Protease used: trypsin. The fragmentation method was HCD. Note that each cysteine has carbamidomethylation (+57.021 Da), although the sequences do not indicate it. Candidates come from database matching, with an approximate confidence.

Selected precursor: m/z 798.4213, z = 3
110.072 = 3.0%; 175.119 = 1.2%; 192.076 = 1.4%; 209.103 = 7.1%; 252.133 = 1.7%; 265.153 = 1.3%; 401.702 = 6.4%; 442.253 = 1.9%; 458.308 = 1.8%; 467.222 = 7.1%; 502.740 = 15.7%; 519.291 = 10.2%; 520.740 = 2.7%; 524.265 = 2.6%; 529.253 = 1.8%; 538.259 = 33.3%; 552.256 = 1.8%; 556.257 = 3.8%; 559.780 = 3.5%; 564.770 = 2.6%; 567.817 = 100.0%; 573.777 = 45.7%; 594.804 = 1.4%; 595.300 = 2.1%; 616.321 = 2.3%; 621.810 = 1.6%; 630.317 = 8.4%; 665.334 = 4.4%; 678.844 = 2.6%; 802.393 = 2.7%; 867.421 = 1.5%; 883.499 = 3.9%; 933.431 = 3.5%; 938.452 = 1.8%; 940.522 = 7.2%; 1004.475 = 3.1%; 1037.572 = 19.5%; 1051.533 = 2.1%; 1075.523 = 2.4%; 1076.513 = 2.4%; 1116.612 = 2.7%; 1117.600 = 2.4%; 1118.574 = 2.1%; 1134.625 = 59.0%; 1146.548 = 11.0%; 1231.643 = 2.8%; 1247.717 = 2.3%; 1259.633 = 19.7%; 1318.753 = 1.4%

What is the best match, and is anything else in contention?
AHGNTALHMAAALPPGPAQEAIVR
Estimated confidence: 99%
Also possible: -

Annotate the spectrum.
567.817 [y11++], 1134.625 [y11+], 573.777 [b12++], 538.259 [b11++], 1259.633 [b13+], 1037.572 [y10+], 502.740 [b10++], 1146.548 [b12+], 519.291 [y10++], 630.317 [b13++], 940.522 [y9+], 467.222 [b9++], 209.103 [b2+], 401.702 [b8++], 665.334 [b7+], 883.499 [y8+], 933.431 [b9+], 1004.475 [b10+], 110.072 [immonium H], 1231.643 [a13+], 1116.612 [y11-H2O+], 802.393 [b8+], 564.770 [b12-H2O++], 678.844 [b14++], 1117.600 [y11-NH3+], 1247.717 [y12+], 1051.533 [b22-H2O++], 442.253 [y8++], 552.256 [b6+], 458.308 [y4+], 529.253 [b11-H2O++], 252.133 [int. PPG], 621.810 [b13-NH3++], 1318.753 [y13+], 175.119 [y1+]

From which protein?
NF-kappa-B inhibitor delta (NFKBID, Q8NI38), residues 242 to 265.

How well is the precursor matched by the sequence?
The m/z calculates to 798.4217, so the error is -0.5 ppm.

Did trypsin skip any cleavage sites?
None present.

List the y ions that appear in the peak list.
y1, y4, y8, y9, y10, y11, y12 and y13.